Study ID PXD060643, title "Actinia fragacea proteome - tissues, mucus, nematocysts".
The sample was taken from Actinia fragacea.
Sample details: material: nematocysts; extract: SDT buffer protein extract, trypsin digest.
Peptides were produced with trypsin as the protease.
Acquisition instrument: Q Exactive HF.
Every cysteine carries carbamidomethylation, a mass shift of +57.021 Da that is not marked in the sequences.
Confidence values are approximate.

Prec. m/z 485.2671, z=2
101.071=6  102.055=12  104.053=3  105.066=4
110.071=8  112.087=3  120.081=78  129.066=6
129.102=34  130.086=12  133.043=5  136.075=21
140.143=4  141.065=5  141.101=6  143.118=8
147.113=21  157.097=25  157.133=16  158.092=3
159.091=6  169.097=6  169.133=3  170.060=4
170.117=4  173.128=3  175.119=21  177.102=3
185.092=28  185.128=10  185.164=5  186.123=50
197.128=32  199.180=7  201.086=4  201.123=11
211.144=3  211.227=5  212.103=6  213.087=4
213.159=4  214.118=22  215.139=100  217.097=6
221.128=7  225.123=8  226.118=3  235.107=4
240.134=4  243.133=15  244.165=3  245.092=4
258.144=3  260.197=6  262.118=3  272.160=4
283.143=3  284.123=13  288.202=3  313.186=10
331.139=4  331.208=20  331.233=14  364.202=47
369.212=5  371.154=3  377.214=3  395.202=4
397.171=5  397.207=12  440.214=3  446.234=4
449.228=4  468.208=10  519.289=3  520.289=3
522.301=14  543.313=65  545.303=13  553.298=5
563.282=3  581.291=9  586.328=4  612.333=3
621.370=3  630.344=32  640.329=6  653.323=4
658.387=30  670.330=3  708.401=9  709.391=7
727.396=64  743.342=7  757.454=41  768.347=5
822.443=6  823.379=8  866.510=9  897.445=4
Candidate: ELPSPDALK [confident]
Mods: none
Precursor mass error: +1.8 ppm
Share of listed intensity explained: 41%
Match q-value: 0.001
Protein: Phosphoinositide phospholipase C (LOC116296605, A0A6P8HYY3)
Residues the ladder does not order: E1-L2, P5-D6
Peak annotations: 102.06: a1, 129.10: y1-H2O, 130.09: y1-NH3, 147.11: y1, 215.14: a2, 225.12: b2-H2O, 243.13: b2, 260.20: y2, 272.16: y5(2+), 284.12: internal-PDA, 331.23: y3, 364.20: y7(2+), 371.15: internal-SPDA, 397.17: internal-PSPD, 397.21: internal-PDAL, 468.21: internal-PSPDA, 543.31: y5, 581.29: internal-PSPDAL, 612.33: y6-H2O, 630.34: y6, 709.39: y7-H2O, 727.40: y7
Probable co-eluting peptide: NVVLVDGVR, charge 2, m/z 485.79; its peaks: 175.12: y1, 214.12: b2, 313.19: b3, 331.21: y3, 446.23: y4, 545.30: y5, 658.39: y6, 757.45: y7